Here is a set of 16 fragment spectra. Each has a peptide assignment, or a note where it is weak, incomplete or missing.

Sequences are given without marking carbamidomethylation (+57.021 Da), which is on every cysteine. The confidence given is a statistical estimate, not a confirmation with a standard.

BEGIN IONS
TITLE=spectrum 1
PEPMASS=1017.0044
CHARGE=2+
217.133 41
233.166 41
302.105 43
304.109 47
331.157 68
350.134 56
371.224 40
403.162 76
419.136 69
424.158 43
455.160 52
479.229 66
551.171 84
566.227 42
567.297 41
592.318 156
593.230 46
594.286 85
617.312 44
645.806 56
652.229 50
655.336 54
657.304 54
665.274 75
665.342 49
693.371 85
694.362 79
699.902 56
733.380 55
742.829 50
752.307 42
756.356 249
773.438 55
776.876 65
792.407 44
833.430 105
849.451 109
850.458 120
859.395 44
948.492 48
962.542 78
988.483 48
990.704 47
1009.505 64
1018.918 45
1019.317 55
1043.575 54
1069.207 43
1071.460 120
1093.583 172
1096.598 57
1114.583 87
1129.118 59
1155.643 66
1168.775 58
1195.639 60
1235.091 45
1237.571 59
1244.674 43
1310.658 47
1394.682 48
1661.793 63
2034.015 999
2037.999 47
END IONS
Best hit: NLHNITGVLMTDSDFVSAV, 90%
Share of listed intensity explained: 22%
Termini: one end was not made by the enzyme
Order not fixed by the main ion series: N1-N4, G7-V8, T11-D12, S13-D14, F15-V19
Interpreted peaks: 756.356 [b14++] | 1093.583 [b10+] | 592.318 [b5+] | 1071.460 [y10+] | 849.451 [b8+] | 693.371 [b6+] | 962.542 [b9+] | 479.229 [b4+] | 350.134 [internal SDF] | 655.336 [b12++]

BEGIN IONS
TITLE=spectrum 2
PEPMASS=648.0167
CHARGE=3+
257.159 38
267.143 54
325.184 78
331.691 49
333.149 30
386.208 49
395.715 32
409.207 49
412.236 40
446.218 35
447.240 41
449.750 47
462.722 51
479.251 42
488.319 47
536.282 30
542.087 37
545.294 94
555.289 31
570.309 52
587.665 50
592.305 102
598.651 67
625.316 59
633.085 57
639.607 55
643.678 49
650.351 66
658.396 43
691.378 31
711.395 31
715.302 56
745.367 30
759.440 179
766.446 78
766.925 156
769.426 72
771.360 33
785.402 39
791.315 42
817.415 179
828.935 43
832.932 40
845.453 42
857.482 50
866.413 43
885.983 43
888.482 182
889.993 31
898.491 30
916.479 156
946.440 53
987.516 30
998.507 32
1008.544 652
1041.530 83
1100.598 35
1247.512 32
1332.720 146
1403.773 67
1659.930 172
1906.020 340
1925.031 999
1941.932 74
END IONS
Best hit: YTQKAPQVST[Dehydrated]PTLVEAAR, 25%; else YTQKAPQVS[Dehydrated]TPTLVEAAR, 15%
Interpreted peaks under the best match: 1008.544 [y10-H2O+] | 888.482 [a8+] | 759.440 [y7+] | 817.415 [b7+] | 1659.930 [y16-H2O+] | 916.479 [b8+] | 766.925 [y15-NH3++] | 1332.720 [y13-H2O+] | 592.305 [b5+] | 545.294 [y5+] | 325.184 [internal PQV] | 766.446 [y15-H2O++] | 1403.773 [y14-H2O+] | 409.207 [b7++] | 449.750 [b8-H2O++] | 658.396 [y6+] | 711.395 [y14++] | 889.993 [y17++] | 898.491 [b8-H2O+]

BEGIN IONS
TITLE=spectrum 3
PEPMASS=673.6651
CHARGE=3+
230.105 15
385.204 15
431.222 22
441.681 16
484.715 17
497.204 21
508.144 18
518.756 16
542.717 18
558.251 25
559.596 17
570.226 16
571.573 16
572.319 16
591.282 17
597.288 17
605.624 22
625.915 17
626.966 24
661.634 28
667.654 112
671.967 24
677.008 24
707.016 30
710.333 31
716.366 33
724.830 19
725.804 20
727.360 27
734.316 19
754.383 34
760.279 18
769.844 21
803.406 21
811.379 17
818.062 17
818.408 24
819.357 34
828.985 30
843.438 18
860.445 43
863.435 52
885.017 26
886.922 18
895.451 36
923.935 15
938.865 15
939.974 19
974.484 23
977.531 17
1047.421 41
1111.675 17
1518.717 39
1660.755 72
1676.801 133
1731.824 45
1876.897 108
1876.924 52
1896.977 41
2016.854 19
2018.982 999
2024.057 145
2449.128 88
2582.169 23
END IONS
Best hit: AASISAVSLEVAQPGPSSGPR plus a calcium ion in place of two protons (+37.947 Da), site not determined, 30%
Interpreted peaks: 2018.982 [prec+] | 1676.801 [y17+] | 667.654 [prec-H2O+++] | 1876.897 [y19+] | 1518.717 [y15+] | 895.451 [y18++] | 754.383 [y8+] | 710.333 [y14++] | 974.484 [y20++] | 886.922 [y18-NH3++]

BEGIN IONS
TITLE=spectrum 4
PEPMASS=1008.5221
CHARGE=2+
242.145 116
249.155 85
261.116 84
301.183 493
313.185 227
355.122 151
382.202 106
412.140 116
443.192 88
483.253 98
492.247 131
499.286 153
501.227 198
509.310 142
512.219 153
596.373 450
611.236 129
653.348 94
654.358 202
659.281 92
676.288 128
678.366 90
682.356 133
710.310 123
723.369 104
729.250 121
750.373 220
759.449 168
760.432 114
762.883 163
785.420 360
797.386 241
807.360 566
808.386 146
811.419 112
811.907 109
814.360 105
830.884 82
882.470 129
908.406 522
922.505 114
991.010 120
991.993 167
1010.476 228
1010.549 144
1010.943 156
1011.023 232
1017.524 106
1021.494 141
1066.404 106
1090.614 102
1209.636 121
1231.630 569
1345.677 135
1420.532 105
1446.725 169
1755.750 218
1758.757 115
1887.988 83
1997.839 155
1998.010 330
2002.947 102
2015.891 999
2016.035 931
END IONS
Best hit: IQASVATNPIITPVAQENQ plus a sodium ion in place of a proton (+21.982 Da), site not determined, 90%
Interpreted peaks: 2016.035 [prec+] | 1231.630 [y11+] | 807.360 [y7+] | 908.406 [y8+] | 785.420 [b8+] | 313.185 [b3+] | 654.358 [b7-NH3+] | 1446.725 [y13+] | 499.286 [b5+] | 1021.494 [y9+] | 1345.677 [y12+] | 611.236 [y5+] | 882.470 [b9+] | 710.310 [y6+] | 242.145 [b2+] | 412.140 [y3+] | 382.202 [b4-H2O+] | 1090.614 [b11-H2O+] | 261.116 [y2+]

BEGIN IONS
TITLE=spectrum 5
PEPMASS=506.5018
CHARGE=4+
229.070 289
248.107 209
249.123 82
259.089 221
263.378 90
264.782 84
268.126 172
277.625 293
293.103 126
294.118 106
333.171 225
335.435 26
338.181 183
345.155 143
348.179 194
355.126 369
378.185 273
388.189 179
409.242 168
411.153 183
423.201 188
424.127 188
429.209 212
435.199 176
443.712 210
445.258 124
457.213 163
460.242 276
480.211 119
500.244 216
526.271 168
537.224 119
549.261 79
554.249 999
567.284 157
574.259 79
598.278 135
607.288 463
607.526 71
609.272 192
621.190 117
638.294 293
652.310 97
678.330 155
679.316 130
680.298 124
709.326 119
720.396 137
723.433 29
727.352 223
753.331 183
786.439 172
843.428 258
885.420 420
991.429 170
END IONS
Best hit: RHEMPPHIYAIADT[Dehydrated]AYR, 20%; else RHEMPPHIYAIAD[Dehydrated]TAYR, 15%
Interpreted peaks under the best match: 554.249 [b4+] | 607.288 [y5+] | 885.420 [b7+] | 277.625 [b4++] | 843.428 [b15++] | 338.181 [y2+] | 678.330 [y6+] | 445.258 [internal PPHI] | 537.224 [b4-NH3+]

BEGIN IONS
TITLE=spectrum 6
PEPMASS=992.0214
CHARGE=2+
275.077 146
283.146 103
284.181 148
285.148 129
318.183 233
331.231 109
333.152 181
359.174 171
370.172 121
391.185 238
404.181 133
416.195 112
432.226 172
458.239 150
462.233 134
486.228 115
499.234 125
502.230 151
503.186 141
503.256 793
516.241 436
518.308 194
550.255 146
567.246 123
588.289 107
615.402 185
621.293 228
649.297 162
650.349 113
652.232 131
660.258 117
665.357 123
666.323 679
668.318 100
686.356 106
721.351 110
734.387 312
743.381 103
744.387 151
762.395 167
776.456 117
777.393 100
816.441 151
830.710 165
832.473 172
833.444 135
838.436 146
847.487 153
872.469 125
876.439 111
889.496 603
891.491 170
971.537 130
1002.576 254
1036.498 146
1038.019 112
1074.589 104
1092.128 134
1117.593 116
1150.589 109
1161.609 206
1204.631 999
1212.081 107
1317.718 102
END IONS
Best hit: VFANAYLSDLGGCIK[Carbamyl]ALK, 80%; else VFANAYLSDLGGCIKALK[Carbamyl], 5%
Interpreted peaks under the best match: 1204.631 [y11+] | 503.256 [b5+] | 666.323 [b6+] | 889.496 [y8+] | 1002.576 [y9+] | 318.183 [b3+] | 432.226 [b4+] | 832.473 [y7+] | 762.395 [b7-NH3+] | 649.297 [b6-NH3+] | 833.444 [y15++] | 462.233 [internal NAYL] | 872.469 [y8-NH3+] | 1117.593 [y10+] | 486.228 [b5-NH3+] | 650.349 [y12-H2O++] | 331.231 [y3+] | 1317.718 [y12+]

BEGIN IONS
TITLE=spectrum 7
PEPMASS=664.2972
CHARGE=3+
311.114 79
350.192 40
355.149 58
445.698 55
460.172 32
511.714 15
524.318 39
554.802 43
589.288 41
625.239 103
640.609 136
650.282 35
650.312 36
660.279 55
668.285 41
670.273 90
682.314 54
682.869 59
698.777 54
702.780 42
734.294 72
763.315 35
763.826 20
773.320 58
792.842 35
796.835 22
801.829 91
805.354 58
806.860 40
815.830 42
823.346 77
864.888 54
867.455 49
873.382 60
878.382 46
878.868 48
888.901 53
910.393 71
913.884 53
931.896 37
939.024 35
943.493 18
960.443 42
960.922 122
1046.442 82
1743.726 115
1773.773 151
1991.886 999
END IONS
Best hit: AFYNNVLGEYEEYITK with a potassium ion in place of a proton (+37.956 Da) (unlocalised), 30%
Interpreted peaks: 1743.726 [b14+] | 1046.442 [b9+] | 805.354 [y13++] | 682.314 [y11-H2O++] | 878.382 [y14-NH3++] | 960.443 [y15++] | 524.318 [y4+] | 796.835 [y13-NH3++]

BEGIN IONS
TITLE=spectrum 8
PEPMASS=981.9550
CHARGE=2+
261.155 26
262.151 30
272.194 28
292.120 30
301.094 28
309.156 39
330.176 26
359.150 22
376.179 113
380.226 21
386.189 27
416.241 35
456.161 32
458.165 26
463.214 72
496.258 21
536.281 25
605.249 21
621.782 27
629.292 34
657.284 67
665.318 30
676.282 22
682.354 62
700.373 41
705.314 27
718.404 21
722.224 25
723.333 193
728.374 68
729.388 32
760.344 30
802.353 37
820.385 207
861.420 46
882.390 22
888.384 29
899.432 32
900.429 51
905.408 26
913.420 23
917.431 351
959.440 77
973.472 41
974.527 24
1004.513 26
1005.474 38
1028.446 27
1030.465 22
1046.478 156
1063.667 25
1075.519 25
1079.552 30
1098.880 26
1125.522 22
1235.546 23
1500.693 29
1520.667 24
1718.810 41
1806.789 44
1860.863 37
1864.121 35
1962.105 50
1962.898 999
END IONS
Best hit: GVSTVFHCASPPPYSN[Deamidated]NK, 75%; else GVSTVFHCASPPPYSNN[Deamidated]K, 25%
Interpreted peaks under the best match: 1962.898 [prec+] | 917.431 [y8+] | 820.385 [y7+] | 723.333 [y6+] | 1046.478 [b10+] | 376.179 [y3+] | 959.440 [b9+] | 463.214 [y4+] | 728.374 [b7+] | 657.284 [internal PPPYSN[Deamidated]] | 1806.789 [y16+] | 700.373 [a7+] | 899.432 [y8-H2O+] | 760.344 [y13++] | 1500.693 [b14+] | 705.314 [y6-H2O+] | 1028.446 [b10-H2O+] | 261.155 [y2+] | 1075.519 [y10+] | 1235.546 [y11+] | 1125.522 [b11-H2O+] | 359.150 [y3-NH3+]

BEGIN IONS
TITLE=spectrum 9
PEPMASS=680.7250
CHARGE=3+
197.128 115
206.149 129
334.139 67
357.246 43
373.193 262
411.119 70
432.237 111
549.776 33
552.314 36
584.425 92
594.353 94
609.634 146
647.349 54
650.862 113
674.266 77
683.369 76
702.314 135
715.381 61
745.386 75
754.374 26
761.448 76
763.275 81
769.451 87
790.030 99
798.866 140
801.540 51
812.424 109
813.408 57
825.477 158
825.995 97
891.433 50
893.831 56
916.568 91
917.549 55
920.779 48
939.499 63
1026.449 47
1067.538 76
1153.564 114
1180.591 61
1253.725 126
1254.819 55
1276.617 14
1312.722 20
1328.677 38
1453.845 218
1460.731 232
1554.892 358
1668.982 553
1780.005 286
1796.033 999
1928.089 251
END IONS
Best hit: LMQITSLHSLN[Deamidated]AFLLPIK, 45%
Interpreted peaks: 1796.033 [y16+] | 1554.892 [y14+] | 373.193 [b3+] | 1453.845 [y13+] | 825.477 [y15-H2O++] | 1253.725 [y11+] | 334.139 [internal N[Deamidated]AF] | 357.246 [y3+]

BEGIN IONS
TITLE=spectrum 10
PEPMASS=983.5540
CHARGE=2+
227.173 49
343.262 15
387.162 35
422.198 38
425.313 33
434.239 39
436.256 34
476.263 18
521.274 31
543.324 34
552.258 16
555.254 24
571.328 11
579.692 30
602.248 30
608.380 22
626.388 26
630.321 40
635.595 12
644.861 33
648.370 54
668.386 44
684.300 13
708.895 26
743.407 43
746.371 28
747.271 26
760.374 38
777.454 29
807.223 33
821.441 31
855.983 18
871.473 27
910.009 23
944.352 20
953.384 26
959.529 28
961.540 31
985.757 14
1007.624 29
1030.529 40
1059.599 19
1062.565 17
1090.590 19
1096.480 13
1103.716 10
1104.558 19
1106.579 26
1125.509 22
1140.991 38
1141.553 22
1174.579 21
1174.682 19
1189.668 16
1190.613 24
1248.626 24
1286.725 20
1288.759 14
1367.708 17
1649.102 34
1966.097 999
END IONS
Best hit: IIVVSNPVDILTFVTWK, carrying a sodium ion in place of a proton (+21.982 Da) at an undetermined site, 40%
Interpreted peaks: 1966.097 [prec+] | 227.173 [b2+] | 434.239 [y3+] | 425.313 [b4+] | 959.529 [b9+] | 626.388 [b6+] | 608.380 [b6-H2O+] | 1286.725 [b12+]

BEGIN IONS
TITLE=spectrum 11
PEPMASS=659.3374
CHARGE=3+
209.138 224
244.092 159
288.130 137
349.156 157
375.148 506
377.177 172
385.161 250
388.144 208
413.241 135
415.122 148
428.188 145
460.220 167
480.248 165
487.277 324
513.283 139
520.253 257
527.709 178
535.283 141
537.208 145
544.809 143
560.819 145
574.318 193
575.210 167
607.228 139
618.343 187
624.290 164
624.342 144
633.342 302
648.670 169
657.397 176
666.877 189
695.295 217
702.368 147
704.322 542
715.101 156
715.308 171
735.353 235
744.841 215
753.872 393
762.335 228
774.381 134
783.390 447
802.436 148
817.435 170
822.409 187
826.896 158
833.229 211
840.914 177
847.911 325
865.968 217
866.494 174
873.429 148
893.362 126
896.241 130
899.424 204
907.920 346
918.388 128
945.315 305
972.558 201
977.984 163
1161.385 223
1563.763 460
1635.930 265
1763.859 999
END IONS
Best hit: not identified

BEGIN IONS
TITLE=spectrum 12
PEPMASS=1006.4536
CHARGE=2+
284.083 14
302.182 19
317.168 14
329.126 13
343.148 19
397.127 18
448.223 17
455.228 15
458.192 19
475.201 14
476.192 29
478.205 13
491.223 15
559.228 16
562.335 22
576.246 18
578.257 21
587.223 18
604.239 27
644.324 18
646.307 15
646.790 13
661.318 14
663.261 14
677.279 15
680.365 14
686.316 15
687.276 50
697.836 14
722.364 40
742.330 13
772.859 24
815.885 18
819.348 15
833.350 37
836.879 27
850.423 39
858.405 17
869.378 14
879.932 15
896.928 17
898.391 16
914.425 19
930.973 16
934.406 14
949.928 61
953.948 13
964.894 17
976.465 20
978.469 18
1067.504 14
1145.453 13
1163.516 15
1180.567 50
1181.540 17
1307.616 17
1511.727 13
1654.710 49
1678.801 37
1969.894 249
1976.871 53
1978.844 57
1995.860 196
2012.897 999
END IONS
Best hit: GEGVCTTQNSQQCMLKK[Carbamyl], 20%; else GEGVCTTQNSQQCMLK[Carbamyl]K, 20%
Interpreted peaks under the best match: 687.276 [b7-H2O+] | 722.364 [y5+] | 850.423 [y6+] | 833.350 [b8+] | 604.239 [b6+] | 562.335 [y4+] | 576.246 [a6+] | 978.469 [y7+] | 1307.616 [y10+] | 1145.453 [b11-NH3+]

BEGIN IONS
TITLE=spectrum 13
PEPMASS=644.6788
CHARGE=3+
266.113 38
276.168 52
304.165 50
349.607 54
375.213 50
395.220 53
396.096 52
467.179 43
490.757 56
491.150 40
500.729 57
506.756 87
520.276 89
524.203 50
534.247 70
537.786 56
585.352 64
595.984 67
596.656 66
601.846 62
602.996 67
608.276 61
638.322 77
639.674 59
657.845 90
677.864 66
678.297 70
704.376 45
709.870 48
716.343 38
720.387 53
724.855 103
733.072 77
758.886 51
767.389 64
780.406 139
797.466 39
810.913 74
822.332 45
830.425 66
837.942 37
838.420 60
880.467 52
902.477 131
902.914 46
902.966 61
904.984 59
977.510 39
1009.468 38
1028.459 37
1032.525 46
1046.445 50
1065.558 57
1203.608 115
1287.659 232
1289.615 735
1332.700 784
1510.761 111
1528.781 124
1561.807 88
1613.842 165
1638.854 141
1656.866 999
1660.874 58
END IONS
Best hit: none found

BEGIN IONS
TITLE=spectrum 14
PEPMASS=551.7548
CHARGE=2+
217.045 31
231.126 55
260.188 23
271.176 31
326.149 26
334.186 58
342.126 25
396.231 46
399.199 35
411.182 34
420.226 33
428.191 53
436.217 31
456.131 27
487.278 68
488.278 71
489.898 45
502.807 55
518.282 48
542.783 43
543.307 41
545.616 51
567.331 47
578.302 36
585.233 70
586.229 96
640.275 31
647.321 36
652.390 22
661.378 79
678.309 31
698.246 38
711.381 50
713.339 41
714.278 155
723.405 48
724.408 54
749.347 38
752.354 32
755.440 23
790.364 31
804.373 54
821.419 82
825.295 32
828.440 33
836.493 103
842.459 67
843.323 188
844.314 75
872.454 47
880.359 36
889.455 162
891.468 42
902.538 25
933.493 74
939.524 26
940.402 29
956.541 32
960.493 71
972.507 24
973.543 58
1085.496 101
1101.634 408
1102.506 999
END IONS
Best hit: unknown

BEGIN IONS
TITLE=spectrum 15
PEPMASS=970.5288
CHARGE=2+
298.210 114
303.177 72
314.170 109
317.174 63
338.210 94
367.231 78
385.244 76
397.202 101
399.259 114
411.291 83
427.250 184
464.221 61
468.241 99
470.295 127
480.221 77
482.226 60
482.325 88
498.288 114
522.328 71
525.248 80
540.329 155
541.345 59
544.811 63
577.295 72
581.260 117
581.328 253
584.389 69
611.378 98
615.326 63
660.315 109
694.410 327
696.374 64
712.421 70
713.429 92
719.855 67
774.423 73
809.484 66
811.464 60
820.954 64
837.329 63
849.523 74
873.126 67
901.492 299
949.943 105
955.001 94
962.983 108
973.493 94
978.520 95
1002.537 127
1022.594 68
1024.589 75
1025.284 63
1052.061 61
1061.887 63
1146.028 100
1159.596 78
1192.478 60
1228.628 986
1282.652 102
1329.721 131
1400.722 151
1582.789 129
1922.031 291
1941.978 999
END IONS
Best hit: IALLEATPETPACVVSLR, 90%
Share of listed intensity explained: 36%
Termini: one end was not made by the enzyme
Order not fixed by the main ion series: I1-L3, P11-R18
Interpreted peaks: 1228.628 [y11+] | 694.410 [b7-H2O+] | 901.492 [y8+] | 427.250 [internal ALLE] | 540.329 [b5+] | 1400.722 [y13+] | 1002.537 [y9+] | 298.210 [b3+] | 399.259 [internal VVSL] | 314.170 [internal LEA] | 611.378 [b6+] | 411.291 [b4+] | 522.328 [b5-H2O+] | 712.421 [b7+] | 809.484 [b8+]

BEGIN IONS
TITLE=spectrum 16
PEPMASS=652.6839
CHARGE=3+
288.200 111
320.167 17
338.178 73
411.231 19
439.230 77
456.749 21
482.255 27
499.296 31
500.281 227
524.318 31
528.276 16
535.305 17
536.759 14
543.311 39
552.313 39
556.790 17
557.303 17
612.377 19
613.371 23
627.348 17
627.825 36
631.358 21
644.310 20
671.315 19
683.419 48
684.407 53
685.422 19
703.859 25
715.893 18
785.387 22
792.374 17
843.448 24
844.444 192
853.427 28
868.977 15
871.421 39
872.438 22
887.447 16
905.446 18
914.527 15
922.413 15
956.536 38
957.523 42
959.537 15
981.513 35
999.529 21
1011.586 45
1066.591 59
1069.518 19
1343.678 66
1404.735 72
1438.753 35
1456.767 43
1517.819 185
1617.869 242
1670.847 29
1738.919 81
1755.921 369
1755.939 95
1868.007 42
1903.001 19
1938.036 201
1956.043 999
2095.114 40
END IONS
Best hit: SLHTLFGDKLCAIPN[Deamidated]LR, 98%
Share of listed intensity explained: 68%
Order not fixed by the main ion series: S1-L2, F6-D8, P14-N15, L16-R17
Interpreted peaks: 1956.043 [prec+] | 1755.921 [y15+] | 500.281 [y4+] | 844.444 [y7+] | 1517.819 [y13+] | 288.200 [y2+] | 1738.919 [y15-NH3+] | 439.230 [b4+] | 338.178 [b3+] | 1404.735 [y12+] | 1343.678 [b12+] | 684.407 [y6+] | 1456.767 [b13+] | 957.523 [y8+] | 543.311 [y9++] | 552.313 [b5+] | 871.421 [b8+] | 627.825 [b11-H2O++] | 981.513 [b9-H2O+] | 1438.753 [b13-H2O+] | 524.318 [a5+] | 853.427 [b8-H2O+] | 613.371 [y5+] | 999.529 [b9+] | 320.167 [b3-H2O+]

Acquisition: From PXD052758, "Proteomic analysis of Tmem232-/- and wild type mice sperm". Source organism: Mus musculus. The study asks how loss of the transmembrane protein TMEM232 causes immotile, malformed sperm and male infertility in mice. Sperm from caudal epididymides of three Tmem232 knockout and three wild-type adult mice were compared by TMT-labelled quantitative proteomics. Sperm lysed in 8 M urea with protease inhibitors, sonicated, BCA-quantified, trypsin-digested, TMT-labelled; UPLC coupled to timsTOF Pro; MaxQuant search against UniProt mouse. Cleaved with trypsin. Data acquired on timsTOF Pro. These are deconvoluted peaks, so an ion of higher charge, the precursor included, can appear at its 1+ m/z.